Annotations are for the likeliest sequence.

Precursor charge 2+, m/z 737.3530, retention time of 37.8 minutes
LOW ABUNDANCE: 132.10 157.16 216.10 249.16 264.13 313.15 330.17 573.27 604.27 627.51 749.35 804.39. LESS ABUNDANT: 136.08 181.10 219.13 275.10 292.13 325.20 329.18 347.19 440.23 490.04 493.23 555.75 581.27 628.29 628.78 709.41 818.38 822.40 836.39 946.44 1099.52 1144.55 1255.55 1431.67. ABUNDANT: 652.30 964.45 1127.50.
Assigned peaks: {"132.10": "y1 +L", "219.13": "y2 +S", "347.19": "y3 +Q", "822.40": "y7", "325.20": "b3 +APR", "440.23": "b4 +D", "652.30": "b6 +PD", "749.35": "b7 +P", "836.39": "b8 +S", "964.45": "b9 +Q", "1127.50": "b10 +Y", "628.29": "b11 2+ +Q", "329.18": "y3-H2O", "330.17": "y3-NH3", "493.23": "y4-NH3", "804.39": "y7-H2O", "818.38": "b8-H2O", "946.44": "b9-H2O", "555.75": "b10-NH3 2+", "216.10": "SQ internal", "264.13": "QY-CO internal", "292.13": "QY internal", "313.15": "PSQ internal", "604.27": "PSQYQ internal", "136.08": "imm(Y)"}
Candidates: {"APRDPDPSQYQSL": "high"}
Monoisotopic mass: 1472.6896 Da
Mass error: +1.3 ppm
Cleavages seen: 9 of 12
Protein match: Testis-specific Y-encoded-like protein 5 (TSPYL5, Q86VY4)
Stretches of unproven order: A1-R3, P5-D6

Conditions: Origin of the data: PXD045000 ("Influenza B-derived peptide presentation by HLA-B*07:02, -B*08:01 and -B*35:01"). This one is from Homo sapiens. Sample details: strain: C1R.B*07:02; material: B-lymphoblastoid cells; genotype: transfected with HLA-B*07:02; treatment: uninfected; extract: HLA class I peptides immunopurified with W6/32 antibody; fraction: pool 2. These are peptides measured without any protease digest. These spectra were measured on Q Exactive.